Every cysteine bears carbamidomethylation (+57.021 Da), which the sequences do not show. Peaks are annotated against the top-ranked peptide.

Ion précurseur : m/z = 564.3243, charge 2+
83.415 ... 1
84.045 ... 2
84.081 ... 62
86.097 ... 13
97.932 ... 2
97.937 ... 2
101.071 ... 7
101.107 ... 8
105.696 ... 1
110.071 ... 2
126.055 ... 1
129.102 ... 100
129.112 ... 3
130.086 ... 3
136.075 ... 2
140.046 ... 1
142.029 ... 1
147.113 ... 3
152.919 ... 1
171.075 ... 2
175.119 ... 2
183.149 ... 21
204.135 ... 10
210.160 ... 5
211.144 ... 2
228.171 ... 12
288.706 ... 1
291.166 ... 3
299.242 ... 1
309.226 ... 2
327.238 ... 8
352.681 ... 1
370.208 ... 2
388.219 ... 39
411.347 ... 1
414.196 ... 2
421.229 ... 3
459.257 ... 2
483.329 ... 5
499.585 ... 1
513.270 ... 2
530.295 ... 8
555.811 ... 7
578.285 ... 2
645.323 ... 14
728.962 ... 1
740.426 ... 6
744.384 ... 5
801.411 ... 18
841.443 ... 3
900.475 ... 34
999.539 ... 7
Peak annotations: 147.113 = y1, 204.135 = y2, 291.166 = y3, 388.219 = y4, 459.257 = y5, 530.295 = y6, 645.323 = y7, 744.384 = y8, 801.411 = y9, 900.475 = y10, 999.539 = y11, 228.171 = b2, 327.238 = b3, 483.329 = b5, 740.426 = b8, 129.102 = y1-H2O, 130.086 = y1-NH3, 370.208 = y4-H2O, 513.270 = y6-NH3, 210.160 = b2-H2O, 211.144 = b2-NH3, 309.226 = b3-H2O, 101.107 = a1, 299.242 = a3, 555.811 = prec-NH3++, 84.081 = K-NH3 immonium
Call: KVVGVDAAPSGK, 99%
Molecular formula: C49H86N14O16; Calculated mass: 1126.6346 Da; Precursor mass error: -0.5 ppm; Explained intensity: 82%; Source protein: Large ribosomal subunit protein eL28 (NEMVEDRAFT_v1g236761, A7RYT2); Precursor neutral mass: 1126.634 Da

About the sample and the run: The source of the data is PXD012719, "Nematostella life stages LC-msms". Organism(s): Nematostella vectensis. The protease used was trypsin. Acquisition: HCD on Q Exactive.